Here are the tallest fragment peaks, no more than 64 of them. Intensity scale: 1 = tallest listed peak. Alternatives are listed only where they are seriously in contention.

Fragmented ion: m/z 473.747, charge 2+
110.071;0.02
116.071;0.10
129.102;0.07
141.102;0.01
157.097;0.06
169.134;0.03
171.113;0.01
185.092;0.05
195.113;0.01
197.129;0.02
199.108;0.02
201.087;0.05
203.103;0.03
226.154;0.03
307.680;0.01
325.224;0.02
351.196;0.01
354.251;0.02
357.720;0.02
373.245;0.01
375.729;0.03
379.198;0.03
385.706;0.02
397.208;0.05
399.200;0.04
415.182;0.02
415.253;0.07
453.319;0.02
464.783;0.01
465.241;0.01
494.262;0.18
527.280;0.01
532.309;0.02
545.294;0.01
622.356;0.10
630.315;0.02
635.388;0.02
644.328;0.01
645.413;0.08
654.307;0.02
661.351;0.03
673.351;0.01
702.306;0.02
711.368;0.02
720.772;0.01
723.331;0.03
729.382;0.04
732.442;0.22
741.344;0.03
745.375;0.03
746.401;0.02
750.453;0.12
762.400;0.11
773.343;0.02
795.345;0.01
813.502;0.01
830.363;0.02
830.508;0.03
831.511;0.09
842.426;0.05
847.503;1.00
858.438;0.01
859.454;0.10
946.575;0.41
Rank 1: SPTEKSVQA
Posterior probability: 99%
Chemical formula: C39H67N11O16
Calculated monoisotopic mass: 945.4767 Da
Share of listed intensity explained: 16%
Protein: Syntaxin-binding protein 2 (STXBP2, Q15833)
Position in protein: 78-86
Organism: Homo sapiens
Precursor neutral mass: 945.479 Da
Order taken from the database: K5-S6, Q8-A9
Fragment ions:
762.400	y7
859.454	y8
157.097	a2
201.087	y2-NH3
842.426	y8-NH3
185.092	b2
729.382	b7
661.351	y6
745.375	y7-NH3
711.368	b7-H2O
415.182	b4
532.309	y5
630.315	b6
644.328	y6-NH3
Probable co-eluting peptide: VPKKPPPSP, charge 2, m/z 473.79; its peaks: y1 116.071, b2 197.129, y2 203.103, b3 325.224, y4 397.208, b4 453.319, y5 494.262, y6 622.356, y7 750.453, b8 831.511, y8 847.503

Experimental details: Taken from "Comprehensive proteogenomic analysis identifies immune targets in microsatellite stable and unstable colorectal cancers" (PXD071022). The sample originates from Homo sapiens. Conditions of this sample: material: primary tumor tissue (large intestine); clinical group: mucinous adenocarcinoma; extract: HLA class I peptides (W6/32 immunoprecipitation). Digestion protocol: none (no protease). The mass spectrometer used for acquisition was Orbitrap Ascend.